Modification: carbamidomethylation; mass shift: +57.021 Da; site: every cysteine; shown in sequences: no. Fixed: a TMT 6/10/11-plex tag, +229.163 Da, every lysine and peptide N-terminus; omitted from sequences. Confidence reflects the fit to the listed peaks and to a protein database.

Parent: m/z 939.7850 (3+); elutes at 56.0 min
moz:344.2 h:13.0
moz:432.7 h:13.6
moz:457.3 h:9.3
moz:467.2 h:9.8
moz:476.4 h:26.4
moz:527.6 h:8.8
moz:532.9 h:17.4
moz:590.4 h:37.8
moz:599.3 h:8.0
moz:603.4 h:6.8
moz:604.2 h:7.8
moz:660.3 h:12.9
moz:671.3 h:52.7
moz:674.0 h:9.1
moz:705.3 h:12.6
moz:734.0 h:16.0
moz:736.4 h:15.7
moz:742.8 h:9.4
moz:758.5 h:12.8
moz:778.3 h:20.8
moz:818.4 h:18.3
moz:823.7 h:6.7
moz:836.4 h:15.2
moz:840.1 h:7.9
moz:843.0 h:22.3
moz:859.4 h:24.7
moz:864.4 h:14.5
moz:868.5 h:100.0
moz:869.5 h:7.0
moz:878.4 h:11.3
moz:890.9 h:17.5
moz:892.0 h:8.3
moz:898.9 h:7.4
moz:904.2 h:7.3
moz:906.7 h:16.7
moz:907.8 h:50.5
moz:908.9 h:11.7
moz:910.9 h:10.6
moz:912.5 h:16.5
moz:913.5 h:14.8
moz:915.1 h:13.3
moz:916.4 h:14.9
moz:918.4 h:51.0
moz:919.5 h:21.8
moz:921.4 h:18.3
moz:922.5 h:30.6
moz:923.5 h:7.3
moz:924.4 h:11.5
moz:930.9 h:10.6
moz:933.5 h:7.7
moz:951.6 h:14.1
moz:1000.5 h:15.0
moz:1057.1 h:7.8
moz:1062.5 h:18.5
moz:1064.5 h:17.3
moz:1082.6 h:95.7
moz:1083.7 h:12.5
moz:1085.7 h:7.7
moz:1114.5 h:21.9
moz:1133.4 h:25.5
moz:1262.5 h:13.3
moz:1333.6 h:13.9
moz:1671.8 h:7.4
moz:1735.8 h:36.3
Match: LQQHQSMPGTM(ox)AEAEDLDGGTLSR (prob. 99%)
Modified residues: oxidation on M11 | Precursor error: +2.1 ppm | Bonds covered: 12 of 23 | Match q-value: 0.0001 | Species: Homo sapiens | Observed mass: 2816.333 Da | Order not shown by the fragments: L1-Q3, P8-M11, E15-D16, G19-R24
Fragment annotation: 590.4 = y(6) | 705.3 = y(7) | 818.4 = y(8) | 1062.5 = y(10) | 1133.4 = y(11) | 1262.5 = y(12) | 1333.6 = y(13) | 1735.8 = y(17) | 868.5 = y(17)++ | 599.3 = b(3) | 736.4 = b(4) | 864.4 = b(5) | 432.7 = b(5)++ | 951.6 = b(6) | 1082.6 = b(7) | 742.8 = b(11)++ | 778.3 = b(12)++ | 843.0 = b(13)++ | 878.4 = b(14)++ | 1000.5 = b(16)++ | 1057.1 = b(17)++ | 1114.5 = b(18)++ | 916.4 = y(9)-NH3 | 859.4 = y(17)-H2O++ | 1064.5 = b(7)-H2O | 467.2 = y(9)++ or b(6)-H2O++ | 476.4 = b(6)++ or y(4) | 1083.7 = b(7) M+1

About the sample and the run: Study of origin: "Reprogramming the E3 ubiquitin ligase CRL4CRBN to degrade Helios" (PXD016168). Sample origin: Homo sapiens. Sample conditions: run type: fraction series; strain: Jurkat; material: cells; health: T-cell acute lymphoblastic leukemia cell line; time: 4 hours; tmt channels: vehicle (DMSO) x3, ALV1 1 µM, ALV2 1 µM; fraction: 3. Digestion protease: trypsin. Measured on Orbitrap Fusion Lumos (CID). Low-resolution MS/MS; allow 0.5 m/z on fragment masses.